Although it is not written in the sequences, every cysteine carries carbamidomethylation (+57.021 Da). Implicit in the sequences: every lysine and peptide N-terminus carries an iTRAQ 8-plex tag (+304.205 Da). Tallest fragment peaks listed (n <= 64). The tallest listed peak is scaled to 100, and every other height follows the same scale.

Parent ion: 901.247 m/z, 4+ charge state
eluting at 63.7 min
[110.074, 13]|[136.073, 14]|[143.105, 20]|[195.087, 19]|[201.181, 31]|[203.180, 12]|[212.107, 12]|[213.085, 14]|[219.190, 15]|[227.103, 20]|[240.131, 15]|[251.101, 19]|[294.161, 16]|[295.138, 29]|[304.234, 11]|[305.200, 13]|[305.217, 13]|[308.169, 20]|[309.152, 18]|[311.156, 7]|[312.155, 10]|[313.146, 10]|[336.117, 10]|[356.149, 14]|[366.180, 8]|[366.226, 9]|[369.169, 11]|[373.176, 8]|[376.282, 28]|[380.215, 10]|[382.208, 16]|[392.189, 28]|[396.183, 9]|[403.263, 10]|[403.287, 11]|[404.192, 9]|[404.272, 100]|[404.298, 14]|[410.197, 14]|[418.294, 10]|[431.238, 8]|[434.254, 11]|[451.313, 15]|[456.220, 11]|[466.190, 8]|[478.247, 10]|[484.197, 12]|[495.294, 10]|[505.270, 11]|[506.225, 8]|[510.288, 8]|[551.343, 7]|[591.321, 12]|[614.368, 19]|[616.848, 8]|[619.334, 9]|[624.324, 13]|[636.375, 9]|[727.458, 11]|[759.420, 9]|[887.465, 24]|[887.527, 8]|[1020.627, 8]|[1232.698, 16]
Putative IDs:
1. VPEEQPPNTLIGSLAADYGLPDVGHLYK (0.60)
Neutral mass: 3600.959 Da
Fragment assignments:
ion	m/z
immonium H	110.074
immonium Y	136.073
a1	376.282
y1	451.313
y8++	616.848
y3	727.458
b4	759.420
b5	887.465
y6	1020.627
y8	1232.698

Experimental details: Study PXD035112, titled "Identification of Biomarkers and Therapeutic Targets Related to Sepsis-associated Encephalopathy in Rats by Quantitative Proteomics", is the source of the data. The sample material stems from Rattus norvegicus. The study looks for brain proteins altered in sepsis-associated encephalopathy in a rat model. Rats got cecal ligation and puncture (CLP) or sham surgery, whole brains were taken 24 h later, and pooled brain lysates from both groups were compared by isobaric-labelled quantitative proteomics. Sample details: strain: Sprague-Dawley; material: whole brain tissue; time: 24 h after surgery; mixed groups: cecal ligation and puncture sepsis and sham surgery. Protease: trypsin. Mass spectrometer: TripleTOF 5600.